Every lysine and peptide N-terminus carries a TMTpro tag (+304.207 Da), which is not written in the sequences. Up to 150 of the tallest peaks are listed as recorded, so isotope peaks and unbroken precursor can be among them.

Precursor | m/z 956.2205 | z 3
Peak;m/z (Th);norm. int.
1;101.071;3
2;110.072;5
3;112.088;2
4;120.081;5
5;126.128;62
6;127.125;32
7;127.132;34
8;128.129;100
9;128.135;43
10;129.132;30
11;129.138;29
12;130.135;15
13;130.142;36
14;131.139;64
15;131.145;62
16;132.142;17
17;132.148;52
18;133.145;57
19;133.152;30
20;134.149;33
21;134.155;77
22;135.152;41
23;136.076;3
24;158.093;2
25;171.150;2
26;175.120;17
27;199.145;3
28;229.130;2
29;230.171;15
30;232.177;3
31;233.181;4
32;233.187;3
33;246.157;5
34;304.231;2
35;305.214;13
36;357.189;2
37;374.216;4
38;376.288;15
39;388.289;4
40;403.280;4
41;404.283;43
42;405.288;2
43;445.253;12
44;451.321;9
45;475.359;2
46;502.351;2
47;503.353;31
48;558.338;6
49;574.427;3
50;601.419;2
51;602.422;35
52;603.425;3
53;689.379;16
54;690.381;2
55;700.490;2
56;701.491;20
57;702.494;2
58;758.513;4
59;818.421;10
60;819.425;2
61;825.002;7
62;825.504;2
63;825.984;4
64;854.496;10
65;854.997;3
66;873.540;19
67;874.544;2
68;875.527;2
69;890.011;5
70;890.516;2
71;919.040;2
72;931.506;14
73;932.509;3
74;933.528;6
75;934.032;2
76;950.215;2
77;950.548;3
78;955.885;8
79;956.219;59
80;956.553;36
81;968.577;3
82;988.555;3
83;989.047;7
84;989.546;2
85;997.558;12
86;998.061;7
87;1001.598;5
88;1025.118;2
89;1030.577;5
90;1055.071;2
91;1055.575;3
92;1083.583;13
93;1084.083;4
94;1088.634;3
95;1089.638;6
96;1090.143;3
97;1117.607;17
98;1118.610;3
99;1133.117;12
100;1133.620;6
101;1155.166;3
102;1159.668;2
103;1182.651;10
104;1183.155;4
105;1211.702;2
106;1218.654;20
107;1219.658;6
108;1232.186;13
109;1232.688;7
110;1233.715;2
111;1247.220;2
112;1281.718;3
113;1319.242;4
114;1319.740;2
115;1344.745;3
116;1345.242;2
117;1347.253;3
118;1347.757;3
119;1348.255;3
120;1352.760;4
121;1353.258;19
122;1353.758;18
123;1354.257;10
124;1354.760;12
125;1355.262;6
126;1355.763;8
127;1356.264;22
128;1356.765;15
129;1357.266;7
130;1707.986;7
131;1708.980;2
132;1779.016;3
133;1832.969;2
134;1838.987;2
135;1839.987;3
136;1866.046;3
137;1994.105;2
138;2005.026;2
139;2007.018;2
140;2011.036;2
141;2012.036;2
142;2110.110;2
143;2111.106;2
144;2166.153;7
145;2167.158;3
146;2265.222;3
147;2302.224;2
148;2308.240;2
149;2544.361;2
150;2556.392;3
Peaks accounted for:
128.13 → reporter
134.16 → reporter
131.14 → reporter
131.15 → reporter
126.13 → reporter
956.22 → precursor+++
133.15 → reporter
132.15 → reporter
128.14 → reporter
404.28 → b1
135.15 → reporter
130.14 → reporter
956.55 → precursor+++ 13C
602.42 → b3
127.13 → reporter
134.15 → reporter
127.13 → reporter
503.35 → b2
133.15 → reporter
129.13 → reporter
129.14 → reporter
1218.65 → y11
701.49 → b4
873.54 → b6
132.14 → reporter
175.12 → y1
1117.61 → y10
689.38 → y6
130.14 → reporter
376.29 → a1
931.51 → y8
1083.58 → y18++
305.21 → tag ion
1232.19 → y21++
997.56 → y16++
1133.12 → y19++
445.25 → y4
1182.65 → y20++
854.50 → y13++
818.42 → y7
1232.69 → y21++ 13C
2166.15 → y18
989.05 → y16-NH3++
1707.99 → y13
998.06 → y16++ 13C
825.00 → b11++
1089.64 → b16++
558.34 → y5
1219.66 → y11 13C
1133.62 → y19++ 13C
933.53 → y15++
1030.58 → y9
890.01 → y14++
246.16 → y2
1001.60 → b7
374.22 → y3
1084.08 → y18++ 13C
1183.16 → y20++ 13C
758.51 → b5
825.98 → y12++
1779.02 → y14
603.43 → b3 13C
1118.61 → y10 13C
1088.63 → b8
950.55 → precursor-H2O+++ 13C
199.15 → int VV
574.43 → a3
2167.16 → y18 13C
1866.05 → y15
101.07 → Imm-Q
855.00 → y13++ 13C
968.58 → b14++
1090.14 → b16++ 13C
1155.17 → b17++
988.56 → y16-H2O++
1055.58 → y17++ 13C
2265.22 → y19
932.51 → y8 13C
819.43 → y7 13C
229.13 → y2-NH3
919.04 → b13++
989.55 → y16-NH3++ 13C
1708.98 → y13 13C
934.03 → y15++ 13C
825.50 → b11++ 13C
1159.67 → b9
690.38 → y6 13C
1994.11 → y16
475.36 → a2
702.49 → b4 13C
1055.07 → y17++
158.09 → y1-NH3
875.53 → b12++
357.19 → y3-NH3
874.54 → b6 13C
112.09 → Imm-R-NH3
950.22 → precursor-H2O+++
1247.22 → b19++
890.52 → y14++ 13C
405.29 → b1 13C
1211.70 → b18++
1025.12 → b15++
171.15 → int VV-CO
Peptide call: VVVVGDQSAGKTSVLEMIAQAR - 0.99
Chemical formula: C112[13C]14H218N30[15N]4O38S | Backbone bonds with an ion: 21 of 21 | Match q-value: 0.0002 | Precursor neutral mass: 2865.640 Da | Order not shown by the fragments: none

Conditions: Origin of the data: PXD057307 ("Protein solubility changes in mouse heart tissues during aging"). The material is from Mus musculus. Sample conditions: material: heart tissue; fraction: 40. The proteins underwent trypsin digestion. Data were collected with HCD fragmentation on Q Exactive HF.